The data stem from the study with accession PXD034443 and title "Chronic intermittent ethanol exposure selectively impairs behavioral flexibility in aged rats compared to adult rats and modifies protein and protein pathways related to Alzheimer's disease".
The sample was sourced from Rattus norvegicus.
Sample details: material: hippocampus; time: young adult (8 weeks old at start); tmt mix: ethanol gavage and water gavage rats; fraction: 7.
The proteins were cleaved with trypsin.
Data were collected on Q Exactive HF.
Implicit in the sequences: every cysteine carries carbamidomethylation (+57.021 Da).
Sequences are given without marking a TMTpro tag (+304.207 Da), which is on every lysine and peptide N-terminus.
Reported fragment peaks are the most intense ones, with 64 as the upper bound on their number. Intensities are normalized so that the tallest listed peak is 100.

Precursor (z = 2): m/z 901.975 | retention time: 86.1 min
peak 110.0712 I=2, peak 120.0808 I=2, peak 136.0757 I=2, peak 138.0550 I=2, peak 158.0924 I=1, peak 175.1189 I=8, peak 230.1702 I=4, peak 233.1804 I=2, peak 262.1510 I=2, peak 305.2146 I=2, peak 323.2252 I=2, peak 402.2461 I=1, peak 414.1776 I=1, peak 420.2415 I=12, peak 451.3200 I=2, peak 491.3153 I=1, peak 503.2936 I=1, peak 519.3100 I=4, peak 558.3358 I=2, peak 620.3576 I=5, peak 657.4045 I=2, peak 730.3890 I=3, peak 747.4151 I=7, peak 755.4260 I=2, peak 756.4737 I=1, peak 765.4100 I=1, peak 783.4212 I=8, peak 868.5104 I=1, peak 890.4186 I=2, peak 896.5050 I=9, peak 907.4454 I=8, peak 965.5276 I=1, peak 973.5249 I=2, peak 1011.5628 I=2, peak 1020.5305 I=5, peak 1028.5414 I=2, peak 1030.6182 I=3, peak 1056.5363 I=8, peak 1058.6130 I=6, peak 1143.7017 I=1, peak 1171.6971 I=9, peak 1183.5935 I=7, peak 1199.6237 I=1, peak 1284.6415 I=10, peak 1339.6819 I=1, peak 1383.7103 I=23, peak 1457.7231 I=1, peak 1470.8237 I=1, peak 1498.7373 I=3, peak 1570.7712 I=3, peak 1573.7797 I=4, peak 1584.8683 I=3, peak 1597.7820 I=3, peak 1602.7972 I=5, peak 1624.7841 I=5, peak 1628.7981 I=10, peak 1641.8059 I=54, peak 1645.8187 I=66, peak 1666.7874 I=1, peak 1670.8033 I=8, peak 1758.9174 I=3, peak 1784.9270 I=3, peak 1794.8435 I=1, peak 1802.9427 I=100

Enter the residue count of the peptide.
The peptide is 13 residues long.

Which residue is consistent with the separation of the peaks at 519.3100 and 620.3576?
Here the gap is 101.0476, a match for threonine (T) with its residue mass of 101.0477.

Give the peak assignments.
120.0808 Imm-F | 136.0757 Imm-Y | 158.0924 y1-NH3+ | 175.1189 y1+ | 305.2146 tag ion | 402.2461 y4+ | 420.2415 b1+ | 491.3153 a2+ | 503.2936 y5+ | 519.3100 b2+ | 620.3576 b3+ | 730.3890 y7-NH3+ | 747.4151 y7+ | 755.4260 a4+ | 765.4100 b4-H2O+ | 783.4212 b4+ | 868.5104 a5+ | 890.4186 y8-NH3+ | 896.5050 b5+ | 907.4454 y8+ | 1020.5305 y9+ | 1028.5414 a6+ | 1056.5363 b6+ | 1183.5935 y10+ | 1284.6415 y11+ | 1383.7103 y12+ | 1802.9427 precursor+

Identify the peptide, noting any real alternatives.
1. DVTYICPFTGAVR (very high, 99%)